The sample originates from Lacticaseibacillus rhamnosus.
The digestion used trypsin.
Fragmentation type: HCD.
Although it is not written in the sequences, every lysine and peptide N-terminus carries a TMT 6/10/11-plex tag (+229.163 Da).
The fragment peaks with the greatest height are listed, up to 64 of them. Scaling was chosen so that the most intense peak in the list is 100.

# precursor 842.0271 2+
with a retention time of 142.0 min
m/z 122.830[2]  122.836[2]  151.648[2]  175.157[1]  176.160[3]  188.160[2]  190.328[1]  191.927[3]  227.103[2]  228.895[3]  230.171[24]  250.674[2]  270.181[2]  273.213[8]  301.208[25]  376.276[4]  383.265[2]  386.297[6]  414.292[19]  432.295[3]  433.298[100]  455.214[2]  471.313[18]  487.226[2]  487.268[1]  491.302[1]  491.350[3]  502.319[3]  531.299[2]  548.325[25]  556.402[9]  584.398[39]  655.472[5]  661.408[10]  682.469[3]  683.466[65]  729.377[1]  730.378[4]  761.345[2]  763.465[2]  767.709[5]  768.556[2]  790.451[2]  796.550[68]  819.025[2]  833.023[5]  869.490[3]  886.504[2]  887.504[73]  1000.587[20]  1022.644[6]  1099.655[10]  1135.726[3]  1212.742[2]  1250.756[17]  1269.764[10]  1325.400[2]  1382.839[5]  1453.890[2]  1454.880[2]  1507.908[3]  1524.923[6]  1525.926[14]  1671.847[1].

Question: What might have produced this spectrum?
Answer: AIGLVIPELN(deam)GK - near certain

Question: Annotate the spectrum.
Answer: 227.103 is int. PE | 230.171 is intact tag | 270.181 is int. GLV | 273.213 is a1 | 301.208 is b1 | 376.276 is y1 | 383.265 is int. IGLV | 386.297 is a2 | 414.292 is b2 | 433.298 is y2 | 455.214 is int. PELN(deam) | 471.313 is b3 | 531.299 is y3-NH3 | 548.325 is y3 | 556.402 is a4 | 584.398 is b4 | 655.472 is a5 | 661.408 is y4 | 683.466 is b5 | 768.556 is a6 | 790.451 is y5 | 796.550 is b6 | 833.023 is p-H2O 2+ | 869.490 is y6-H2O | 887.504 is y6 | 1000.587 is y7 | 1022.644 is b8 | 1099.655 is y8 | 1135.726 is b9 | 1212.742 is y9 | 1250.756 is b10 | 1269.764 is y10 | 1382.839 is y11